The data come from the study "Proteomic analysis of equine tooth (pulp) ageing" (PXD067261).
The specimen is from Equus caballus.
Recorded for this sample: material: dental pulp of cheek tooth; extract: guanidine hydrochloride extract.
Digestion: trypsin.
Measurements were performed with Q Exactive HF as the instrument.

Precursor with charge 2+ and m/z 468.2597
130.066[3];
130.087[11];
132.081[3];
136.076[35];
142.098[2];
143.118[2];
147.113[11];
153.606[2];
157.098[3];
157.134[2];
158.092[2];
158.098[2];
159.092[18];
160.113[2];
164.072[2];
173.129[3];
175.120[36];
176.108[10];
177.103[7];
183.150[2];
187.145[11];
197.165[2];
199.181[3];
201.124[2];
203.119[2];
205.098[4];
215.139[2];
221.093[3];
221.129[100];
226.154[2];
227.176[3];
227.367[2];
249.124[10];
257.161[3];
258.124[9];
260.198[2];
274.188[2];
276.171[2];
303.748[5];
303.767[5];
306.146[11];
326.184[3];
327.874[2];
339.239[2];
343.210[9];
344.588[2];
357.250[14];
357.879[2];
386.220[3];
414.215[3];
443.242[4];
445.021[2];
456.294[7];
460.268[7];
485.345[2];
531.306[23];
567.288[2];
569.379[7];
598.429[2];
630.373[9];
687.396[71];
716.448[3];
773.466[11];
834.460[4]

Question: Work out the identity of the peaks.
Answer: y1 +R at 175.12 | y3 +VW at 460.27 | y4 +A at 531.31 | y5 +V at 630.37 | y6 +G at 687.40 | y7 +F at 834.46 | b2 +TF at 249.12 | b3 +G at 306.15 | y1-NH3 at 158.09 | y3-NH3 at 443.24 | a2 at 221.13 | internal GV at 157.10 | internal FG-CO at 177.10 | internal FG at 205.10 | W immonium at 159.09

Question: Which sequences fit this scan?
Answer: TFGVAVWR
Estimated confidence: strong, 85%
Other contenders: TFGVAWVR (very weak, 15%)
These differ by one swap of neighbours.

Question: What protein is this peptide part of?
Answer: RAB3A interacting protein (RAB3IP, A0A3Q2HAB1), residues 397 to 404.

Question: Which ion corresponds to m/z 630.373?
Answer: m/z 630.373 is due to y5, that is, the last 5 residues (VAVWR), charge 1+.

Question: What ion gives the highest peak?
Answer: The m/z 221.129 peak is a2, meaning the first 2 residues (TF), charge 1+, minus CO.

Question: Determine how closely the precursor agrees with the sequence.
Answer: The error is +2.5 ppm relative to the theoretical m/z of 468.2585.